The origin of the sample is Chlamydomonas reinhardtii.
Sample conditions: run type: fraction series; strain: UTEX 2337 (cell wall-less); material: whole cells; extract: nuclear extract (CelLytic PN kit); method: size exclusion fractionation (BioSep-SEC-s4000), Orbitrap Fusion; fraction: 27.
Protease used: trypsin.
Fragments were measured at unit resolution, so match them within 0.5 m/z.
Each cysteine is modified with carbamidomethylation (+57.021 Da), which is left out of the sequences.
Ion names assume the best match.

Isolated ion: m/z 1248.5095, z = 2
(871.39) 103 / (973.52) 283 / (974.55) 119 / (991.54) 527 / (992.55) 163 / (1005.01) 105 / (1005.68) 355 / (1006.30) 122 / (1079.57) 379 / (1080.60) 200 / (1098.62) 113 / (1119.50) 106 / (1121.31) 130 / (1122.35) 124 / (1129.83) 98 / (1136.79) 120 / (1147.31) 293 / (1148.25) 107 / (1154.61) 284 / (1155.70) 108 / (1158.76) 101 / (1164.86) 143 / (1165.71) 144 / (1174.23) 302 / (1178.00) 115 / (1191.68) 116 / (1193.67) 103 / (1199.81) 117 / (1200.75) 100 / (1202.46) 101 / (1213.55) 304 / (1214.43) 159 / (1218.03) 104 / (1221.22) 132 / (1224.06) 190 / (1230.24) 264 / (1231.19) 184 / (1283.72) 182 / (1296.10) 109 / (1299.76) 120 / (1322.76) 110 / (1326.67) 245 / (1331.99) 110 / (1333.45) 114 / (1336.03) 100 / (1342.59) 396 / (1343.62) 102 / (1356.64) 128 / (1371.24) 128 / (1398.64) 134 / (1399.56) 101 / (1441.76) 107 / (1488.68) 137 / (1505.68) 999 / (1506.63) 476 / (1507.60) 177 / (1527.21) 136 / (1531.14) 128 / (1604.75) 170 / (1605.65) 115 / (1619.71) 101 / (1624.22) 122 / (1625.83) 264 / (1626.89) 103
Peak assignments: y7 = 871.39 | y9 +NL = 1098.62 | y10 +D = 1213.55 | y11 +E = 1342.59 | y12 +Y = 1505.68 | y13 +V = 1604.75 | b10 = 991.54 | b11 +Y = 1154.61 | b12 +E = 1283.72 | b13 +D = 1398.64 | b15 +NL = 1625.83 | b10-H2O = 973.52 | b10-H2O isotope = 974.55 | b10 isotope = 992.55 | b11 isotope = 1155.70 | y10 isotope = 1214.43 | y11 isotope = 1343.62 | b13 isotope = 1399.56 | y12 isotope = 1506.63 | y13 isotope = 1605.65 | b15 isotope = 1626.89
Peptide call: GLSAGLDDYVYEDNLDNDDDFM, probability 0.90
Calculated mass: 2494.9958 Da
Precursor mass error: +3.4 ppm
Bond coverage: 6 of 21
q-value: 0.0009
Source protein: Uncharacterized protein (CHLRE_06g308850v5, A0A2K3DRI2)
Position in protein: 215-236
Taxon: Chlamydomonas reinhardtii
Residues whose order the peaks leave open: G1-Y9, N14-L15, D16-M22